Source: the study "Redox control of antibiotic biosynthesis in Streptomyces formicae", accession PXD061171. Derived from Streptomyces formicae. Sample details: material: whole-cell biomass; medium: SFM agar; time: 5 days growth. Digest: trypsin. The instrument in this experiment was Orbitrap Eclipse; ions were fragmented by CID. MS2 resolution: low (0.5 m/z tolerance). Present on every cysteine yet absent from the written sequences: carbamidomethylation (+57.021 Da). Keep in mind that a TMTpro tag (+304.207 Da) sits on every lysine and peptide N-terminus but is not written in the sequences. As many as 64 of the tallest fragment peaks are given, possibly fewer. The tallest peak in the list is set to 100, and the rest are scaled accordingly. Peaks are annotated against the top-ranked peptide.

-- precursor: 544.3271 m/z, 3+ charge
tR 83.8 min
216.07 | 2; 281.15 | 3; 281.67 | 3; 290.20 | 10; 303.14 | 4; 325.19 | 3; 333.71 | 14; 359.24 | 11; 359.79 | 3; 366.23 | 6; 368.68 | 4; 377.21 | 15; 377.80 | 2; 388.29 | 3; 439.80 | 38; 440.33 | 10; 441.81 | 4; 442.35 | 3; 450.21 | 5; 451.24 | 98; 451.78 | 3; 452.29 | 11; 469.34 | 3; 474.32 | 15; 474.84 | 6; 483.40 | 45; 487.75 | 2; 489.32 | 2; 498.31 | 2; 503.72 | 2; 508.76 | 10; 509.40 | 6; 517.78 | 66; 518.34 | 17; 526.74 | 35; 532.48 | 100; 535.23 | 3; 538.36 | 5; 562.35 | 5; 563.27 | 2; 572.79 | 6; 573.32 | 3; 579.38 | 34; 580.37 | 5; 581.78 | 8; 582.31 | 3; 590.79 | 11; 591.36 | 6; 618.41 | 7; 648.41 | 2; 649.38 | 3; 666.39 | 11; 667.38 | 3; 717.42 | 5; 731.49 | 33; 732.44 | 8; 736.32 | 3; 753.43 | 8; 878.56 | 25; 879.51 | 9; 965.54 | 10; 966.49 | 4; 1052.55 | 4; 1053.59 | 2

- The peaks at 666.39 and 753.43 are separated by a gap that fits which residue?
  It works out to 87.04, which fits serine (S) (residue mass 87.03).

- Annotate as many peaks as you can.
  y1 (451.24), y2 (579.38), y2++ (290.20), y3 (666.39), y3++ (333.71), y4 (753.43), y4++ (377.21), b2 (489.32), b3 (618.41), b4 (731.49), b4++ (366.23), b5 (878.56), b5++ (439.80), b6 (965.54), b6++ (483.40), b7 (1052.55), b7++ (526.74), b8++ (590.79), y2-NH3 (562.35), y3-H2O (648.41), y3-NH3 (649.38), b6-H2O++ (474.32), b7-H2O++ (517.78), b8-H2O++ (581.78), y2-NH3 iso1 (563.27), y2 iso1 (580.37), y3 iso1 (667.38), b4 iso1 (732.44), b5 iso1 (879.51), b6 iso1 (966.49), b7 iso1 (1053.59)

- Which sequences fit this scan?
  #1 LAEIFSSQK (0.99)

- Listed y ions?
  y1, y2, y3 and y4.

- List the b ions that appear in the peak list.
  b2, b3, b4, b5, b6, b7 and b8.

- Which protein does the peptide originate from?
  Ribosome-binding ATPase YchF (ychF, A0A291QEH1), residues 54 to 62.

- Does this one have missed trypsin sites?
  No missed sites.